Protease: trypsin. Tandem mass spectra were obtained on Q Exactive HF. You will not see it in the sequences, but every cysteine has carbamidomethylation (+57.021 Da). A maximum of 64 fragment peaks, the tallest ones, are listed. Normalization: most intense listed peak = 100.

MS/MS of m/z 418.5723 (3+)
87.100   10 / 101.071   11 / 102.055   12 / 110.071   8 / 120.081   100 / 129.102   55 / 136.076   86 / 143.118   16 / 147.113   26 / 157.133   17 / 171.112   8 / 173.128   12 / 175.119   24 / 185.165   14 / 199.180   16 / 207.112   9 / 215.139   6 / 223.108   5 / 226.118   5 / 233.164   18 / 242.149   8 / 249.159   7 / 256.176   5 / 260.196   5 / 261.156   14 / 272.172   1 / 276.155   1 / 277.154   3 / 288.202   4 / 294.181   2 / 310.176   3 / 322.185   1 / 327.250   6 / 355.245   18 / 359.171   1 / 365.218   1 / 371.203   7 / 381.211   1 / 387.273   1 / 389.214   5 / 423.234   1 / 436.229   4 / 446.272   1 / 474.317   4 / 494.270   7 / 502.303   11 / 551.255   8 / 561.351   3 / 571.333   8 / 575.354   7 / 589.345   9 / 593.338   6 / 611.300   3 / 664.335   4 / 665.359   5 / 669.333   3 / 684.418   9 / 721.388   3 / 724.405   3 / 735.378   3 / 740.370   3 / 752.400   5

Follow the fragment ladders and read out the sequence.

The 3+ precursor at m/z 418.5723 corresponds to a neutral mass of 1252.695 Da.

y ladder, read from the C-terminal end, beginning with water plus a proton (19.018):
y1 147.113: +128.095 = K
y2 261.156: +114.043 = N
y3 389.214: +128.058 = Q
y4 502.303: +113.089 = L/I
y5 665.359: +163.056 = Y
From the final y ion to the full peptide (MH+): 588.34 = a gap, not read here

b ladder, starting at 1.007 for a proton, read from the N-terminus:
b2 256.176: +255.169 = a gap that fits R + V (order open)
b3 355.245: +99.069 = V
b5 589.345: +234.100 = a gap that fits A + Y, or F + S, or H + P (order open)

Partial sequence: (255.169 Da)V(234.100 Da)YLQNK. L is written for L/I.

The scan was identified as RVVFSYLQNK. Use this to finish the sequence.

RV accounts for the 255.169 gap (calc. 255.170).
FS accounts for the 234.100 gap (calc. 234.100).
The whole peptide comes to 1252.693 Da, against 1252.695 measured.

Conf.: 99%
Fragment ions: 101.071 is Q immonium | 120.081 is b(2)-NH3++ | 129.102 is y(1)-H2O+ | 136.076 is Y immonium | 147.113 is y(1)+ | 242.149 is internal LQ | 249.159 is internal YL-CO | 256.176 is b(2)+ | 261.156 is y(2)+ | 277.154 is internal YL | 327.250 is a(3)+ | 355.245 is b(3)+ | 371.203 is y(3)-H2O+ | 389.214 is y(3)+ | 502.303 is y(4)+ | 561.351 is a(5)+ | 571.333 is b(5)-H2O+ | 589.345 is b(5)+ | 665.359 is y(5)+ | 735.378 is b(6)-NH3+